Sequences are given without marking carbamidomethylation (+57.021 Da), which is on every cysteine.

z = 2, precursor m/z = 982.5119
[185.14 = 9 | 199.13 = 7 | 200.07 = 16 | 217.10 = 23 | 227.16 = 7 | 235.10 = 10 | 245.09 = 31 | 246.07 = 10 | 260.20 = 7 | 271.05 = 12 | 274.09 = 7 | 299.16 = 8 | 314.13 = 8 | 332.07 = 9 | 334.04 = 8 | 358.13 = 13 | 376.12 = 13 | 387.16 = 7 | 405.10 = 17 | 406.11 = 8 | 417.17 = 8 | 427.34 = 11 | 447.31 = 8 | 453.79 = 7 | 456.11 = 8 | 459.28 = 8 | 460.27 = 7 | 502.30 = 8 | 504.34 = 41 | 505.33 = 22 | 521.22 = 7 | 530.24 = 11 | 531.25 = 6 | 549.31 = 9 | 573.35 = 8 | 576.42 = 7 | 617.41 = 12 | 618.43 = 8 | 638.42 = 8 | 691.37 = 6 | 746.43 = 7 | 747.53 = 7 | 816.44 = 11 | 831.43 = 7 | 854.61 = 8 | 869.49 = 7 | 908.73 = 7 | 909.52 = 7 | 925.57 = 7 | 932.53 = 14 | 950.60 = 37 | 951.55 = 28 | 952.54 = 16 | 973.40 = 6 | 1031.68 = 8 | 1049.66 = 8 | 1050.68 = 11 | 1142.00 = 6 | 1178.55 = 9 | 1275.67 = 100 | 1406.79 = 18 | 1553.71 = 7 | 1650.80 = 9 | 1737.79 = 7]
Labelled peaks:
  185.14 y1 +R(+10)
  573.35 y4 +LFQ
  831.43 y6 +EE
  932.53 y7 +T
  1031.68 y8 +V
  1178.55 y9 +F
  1275.67 y10 +P
  638.42 y10²⁺
  1406.79 y11 +M
  1553.71 y12 +F
  1650.80 y13 +P
  1737.79 y14 +S
  869.49 y14²⁺
  227.16 b2 +LL
  314.13 b3 +S
  199.13 a2
  530.24 a5
Candidates:
- LLSPFMPFVTEELFQR(+10) 0.99
Mods: a heavy SILAC label on R16
Formula: C87[13C]6H140N16[15N]4O24S
Error: -3.1 ppm
Cleavages seen: 11 of 15
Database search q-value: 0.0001
Source protein: Valine--tRNA ligase (VARS1, P26640)
Location: 1059-1074
Species: Homo sapiens
Precursor neutral mass: 1963.009 Da

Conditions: The biological source of the sample is Homo sapiens. Recorded for this sample: strain: HEK293 Flp-In T-REx; material: whole cell lysate; medium: SILAC DMEM high glucose with 10% dialyzed FBS; time: 72 h after siRNA transfection; silac mix: TRABD siRNA versus non-targeting siRNA. Digestion: trypsin. Mass spectrometer: Orbitrap Ascend. Fragmentation method: HCD. Expect fragment mass errors of up to 0.5 m/z.